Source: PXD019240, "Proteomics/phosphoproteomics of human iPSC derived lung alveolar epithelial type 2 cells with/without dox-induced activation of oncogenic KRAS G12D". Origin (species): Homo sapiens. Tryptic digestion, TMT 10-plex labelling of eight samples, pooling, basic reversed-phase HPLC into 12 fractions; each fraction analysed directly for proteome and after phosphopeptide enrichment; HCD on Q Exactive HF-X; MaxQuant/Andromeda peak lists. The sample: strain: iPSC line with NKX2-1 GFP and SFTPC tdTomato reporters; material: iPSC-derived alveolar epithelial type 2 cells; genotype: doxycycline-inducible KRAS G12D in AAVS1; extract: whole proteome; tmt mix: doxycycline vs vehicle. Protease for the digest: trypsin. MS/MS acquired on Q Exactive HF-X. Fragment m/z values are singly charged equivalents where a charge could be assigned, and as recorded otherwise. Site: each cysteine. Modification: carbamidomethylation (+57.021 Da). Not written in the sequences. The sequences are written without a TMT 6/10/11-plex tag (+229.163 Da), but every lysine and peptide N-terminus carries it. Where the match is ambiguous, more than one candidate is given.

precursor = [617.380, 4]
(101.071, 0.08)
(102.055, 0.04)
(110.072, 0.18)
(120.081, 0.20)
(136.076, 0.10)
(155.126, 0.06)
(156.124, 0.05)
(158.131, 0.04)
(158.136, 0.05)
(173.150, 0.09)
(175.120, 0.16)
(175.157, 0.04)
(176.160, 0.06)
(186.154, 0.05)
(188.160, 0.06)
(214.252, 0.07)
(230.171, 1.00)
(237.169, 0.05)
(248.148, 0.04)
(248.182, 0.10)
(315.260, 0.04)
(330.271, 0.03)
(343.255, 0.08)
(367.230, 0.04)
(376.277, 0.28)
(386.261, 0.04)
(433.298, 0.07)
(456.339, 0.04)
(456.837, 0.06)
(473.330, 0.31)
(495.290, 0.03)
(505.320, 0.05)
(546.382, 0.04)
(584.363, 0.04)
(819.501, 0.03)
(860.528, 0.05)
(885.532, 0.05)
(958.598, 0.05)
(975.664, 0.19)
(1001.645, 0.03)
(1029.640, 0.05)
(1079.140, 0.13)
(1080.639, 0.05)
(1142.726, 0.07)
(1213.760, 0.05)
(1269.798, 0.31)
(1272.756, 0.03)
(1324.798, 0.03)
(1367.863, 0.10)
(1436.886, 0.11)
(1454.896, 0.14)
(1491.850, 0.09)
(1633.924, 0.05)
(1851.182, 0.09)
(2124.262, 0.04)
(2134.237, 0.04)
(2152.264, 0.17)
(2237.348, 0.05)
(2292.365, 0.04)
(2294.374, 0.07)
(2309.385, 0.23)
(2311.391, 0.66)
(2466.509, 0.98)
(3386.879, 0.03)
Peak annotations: 102.055 (immonium E); 136.076 (immonium Y); 230.171 (intact tag); 315.260 (a1); 343.255 (b1); 376.277 (y1); 505.320 (y2); 958.598 (b4); 975.664 (y4); 1001.645 (a5); 1029.640 (b5); 1142.726 (b6); 1213.760 (b7); 1324.798 (y7); 1491.850 (b9); 2124.262 (y12); 2466.509 (prec)
Peptide call: LEEKALAYDKLEK
Est. probability: 90%
Elemental formula: C102[13C]16H196N20[15N]4O31
Calculated mass: 2465.4917 Da
Share of listed intensity explained: 41%
Backbone bonds with an ion: 8 of 12
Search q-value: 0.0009
Organism: Homo sapiens
Residues the ladder does not order: E2-K4, Y8-D9, K10-L11